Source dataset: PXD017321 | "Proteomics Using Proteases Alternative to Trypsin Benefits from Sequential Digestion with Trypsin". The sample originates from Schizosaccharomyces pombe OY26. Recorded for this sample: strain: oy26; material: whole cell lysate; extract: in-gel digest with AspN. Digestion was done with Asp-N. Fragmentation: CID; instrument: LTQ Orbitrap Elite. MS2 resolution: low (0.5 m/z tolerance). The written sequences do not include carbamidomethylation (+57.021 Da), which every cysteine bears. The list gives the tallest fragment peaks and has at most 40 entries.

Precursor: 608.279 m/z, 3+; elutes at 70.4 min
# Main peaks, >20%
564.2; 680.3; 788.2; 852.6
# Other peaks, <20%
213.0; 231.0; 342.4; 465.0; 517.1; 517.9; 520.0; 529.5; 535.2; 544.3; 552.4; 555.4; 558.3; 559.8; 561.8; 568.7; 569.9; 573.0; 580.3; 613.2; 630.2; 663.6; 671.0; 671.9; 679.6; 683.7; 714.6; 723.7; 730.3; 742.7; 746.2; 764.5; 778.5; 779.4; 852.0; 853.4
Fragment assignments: 231.0 [y2-H2O+]; 517.1 [b8++]; 564.2 [y5+]; 568.7 [b14+++]; 630.2 [b10++]; 663.6 [y11-H2O++]; 680.3 [b11++]; 714.6 [b12-H2O++]; 723.7 [b12++]; 746.2 [b6-H2O+]; 788.2 [b13++]; 852.6 [b14++]
Top candidate: DSNYHFLRPEVSEET
ID confidence: confident, 99%
Competing matches: nothing close
PTMs: none; Formula: C79H115N21O29; Monoisotopic mass: 1821.8170 Da; Intensity explained: 63%; Backbone bonds with an ion: 6 of 14; Protein match: Probable 5-methyltetrahydropteroyltriglutamate--homocysteine methyltransferase (met26, Q9UT19)